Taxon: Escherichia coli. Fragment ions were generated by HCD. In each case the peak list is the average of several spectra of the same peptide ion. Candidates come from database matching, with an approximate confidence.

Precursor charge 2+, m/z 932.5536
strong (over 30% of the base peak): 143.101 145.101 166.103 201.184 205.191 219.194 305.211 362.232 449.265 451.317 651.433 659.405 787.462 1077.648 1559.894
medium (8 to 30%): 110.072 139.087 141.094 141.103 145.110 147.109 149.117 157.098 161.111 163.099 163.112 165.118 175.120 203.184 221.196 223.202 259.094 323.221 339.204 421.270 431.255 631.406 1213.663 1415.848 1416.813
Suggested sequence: [iTRAQ8plex]-GSPIQPTLDSLK[iTRAQ8plex]
Confidence: very strong
Mods: an iTRAQ 8-plex tag on the N-terminus and an iTRAQ 8-plex tag on K12 | Monoisotopic mass: 1863.0927 Da | Explained intensity: 40% | Backbone bonds with an ion: 6 of 11 | Protein match: Lysine/arginine/ornithine-binding periplasmic protein (argT, P09551) | Position in protein: 121-132 | Protein's organism: Escherichia coli
Interpreted peaks:
305.211 → cleaved tag
339.204 → internal PIQ
362.232 → b1
421.270 → a2
431.255 → b2-H2O
449.265 → b2
451.317 → y1
631.406 → a4
651.433 → y3
659.405 → b4
787.462 → b5
1077.648 → y7
1213.663 → b9
1415.848 → y10